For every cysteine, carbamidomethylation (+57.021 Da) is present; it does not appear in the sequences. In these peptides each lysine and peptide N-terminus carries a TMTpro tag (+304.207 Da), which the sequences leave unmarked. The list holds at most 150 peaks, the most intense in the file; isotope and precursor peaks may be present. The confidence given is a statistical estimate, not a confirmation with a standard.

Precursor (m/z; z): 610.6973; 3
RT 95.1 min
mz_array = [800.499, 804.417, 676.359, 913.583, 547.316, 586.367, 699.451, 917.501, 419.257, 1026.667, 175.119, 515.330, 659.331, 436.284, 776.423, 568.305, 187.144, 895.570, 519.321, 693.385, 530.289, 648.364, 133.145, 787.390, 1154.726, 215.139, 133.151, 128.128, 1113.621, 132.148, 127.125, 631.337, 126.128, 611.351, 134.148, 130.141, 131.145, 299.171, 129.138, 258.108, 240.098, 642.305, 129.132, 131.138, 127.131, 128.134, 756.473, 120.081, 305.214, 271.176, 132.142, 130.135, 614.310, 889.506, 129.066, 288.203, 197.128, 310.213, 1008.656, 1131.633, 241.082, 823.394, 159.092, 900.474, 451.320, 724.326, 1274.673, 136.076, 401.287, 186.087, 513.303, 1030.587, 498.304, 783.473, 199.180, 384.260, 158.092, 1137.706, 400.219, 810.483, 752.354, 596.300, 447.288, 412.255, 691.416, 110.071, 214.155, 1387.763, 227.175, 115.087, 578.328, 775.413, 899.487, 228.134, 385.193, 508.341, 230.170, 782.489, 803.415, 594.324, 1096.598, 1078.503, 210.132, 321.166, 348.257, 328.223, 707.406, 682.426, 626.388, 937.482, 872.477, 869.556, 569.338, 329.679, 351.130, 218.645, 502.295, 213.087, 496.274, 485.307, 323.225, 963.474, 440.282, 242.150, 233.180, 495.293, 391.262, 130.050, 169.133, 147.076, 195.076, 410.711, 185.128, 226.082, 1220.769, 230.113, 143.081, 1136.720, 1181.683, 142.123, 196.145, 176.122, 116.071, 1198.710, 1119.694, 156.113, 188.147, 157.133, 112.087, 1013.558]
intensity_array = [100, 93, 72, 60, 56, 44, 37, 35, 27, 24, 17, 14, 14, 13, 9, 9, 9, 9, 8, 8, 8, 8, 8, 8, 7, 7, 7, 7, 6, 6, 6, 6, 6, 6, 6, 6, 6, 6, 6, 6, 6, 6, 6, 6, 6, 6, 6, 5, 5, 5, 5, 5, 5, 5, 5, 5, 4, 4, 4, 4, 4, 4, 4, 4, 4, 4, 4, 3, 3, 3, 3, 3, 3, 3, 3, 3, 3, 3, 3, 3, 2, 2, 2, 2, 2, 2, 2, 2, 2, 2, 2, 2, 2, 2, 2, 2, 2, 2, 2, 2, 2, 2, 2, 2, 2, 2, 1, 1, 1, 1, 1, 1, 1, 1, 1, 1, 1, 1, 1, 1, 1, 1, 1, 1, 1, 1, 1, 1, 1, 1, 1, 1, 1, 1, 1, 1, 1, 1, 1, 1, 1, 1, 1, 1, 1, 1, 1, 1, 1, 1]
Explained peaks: y1 +R 175.119, y2 +L 288.203, y3 +I 401.287, y4 +N 515.330, y5 +A 586.367, y6 +L 699.451, y7 +T 800.499, y8 +L 913.583, y9 +L 1026.667, y10 +Q 1154.726, b1 +N 419.257, b2 +Q 547.316, b3 +E 676.359, b4 +Q 804.417, b5 +L 917.501, b6 +L 1030.587, b7 +T 1131.633, y1-NH3 158.092, y2-NH3 271.176, y3-NH3 384.260, y4-NH3 498.304, y5-NH3 569.338, y6-NH3 682.426, y7-H2O 782.489, y7-NH3 783.473, y8-H2O 895.570, y9-H2O 1008.656, y10-H2O 1136.720, y10-NH3 1137.706, b2-NH3 530.289, b3-NH3 659.331, b4-NH3 787.390, b5-H2O 899.487, b5-NH3 900.474, b6-NH3 1013.558, b7-H2O 1113.621, a1 391.262, a2 519.321, a3 648.364, a4 776.423, a5 889.506, int LA-CO 157.133, int LA 185.128, int AN 186.087, int LT-CO 187.144, int LT-H2O 197.128, int LL-CO 199.180, int QL-CO 214.155, int LT 215.139, int LL 227.175, int NI 228.134, int QE-CO 230.113, int QE-H2O 240.098, int QL 242.150, int QE 258.108, int LAN 299.171, int LLT-H2O 310.213, int LLT 328.223, int TLAN 400.219, int LANI 412.255, imm(R-NH3) 112.087, intact tag 305.214, reporter 126.128, reporter 127.125, reporter 127.131, reporter 128.128, reporter 128.134, reporter 129.132, reporter 129.138, reporter 130.135, reporter 130.141, reporter 131.138, reporter 131.145, reporter 132.142, reporter 132.148, reporter 133.145, reporter 133.151, reporter 134.148, y1 isotope 176.122, int LT-CO isotope 188.147
What it could be:
- NQEQLLTLANILR: 99%
Mods: only the fixed ones; Formula: C74[13C]7H141N21[15N]2O24; Calculated monoisotopic mass: 1829.0695 Da; Error: +0.3 ppm; Matched intensity: 84%; From protein: Heme-binding protein 2 (Hebp2, A6JPA3); Protein positions: 149-161; Taxon: Rattus norvegicus

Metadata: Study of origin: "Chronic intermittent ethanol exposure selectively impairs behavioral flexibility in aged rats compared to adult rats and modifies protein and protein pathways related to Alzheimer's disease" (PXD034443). Species sampled: Rattus norvegicus. Recorded for this sample: material: hippocampus; time: young adult (8 weeks old at start); tmt mix: ethanol gavage and water gavage rats; fraction: 12. Protein digestion was performed with trypsin. The measurements were made on Q Exactive HF.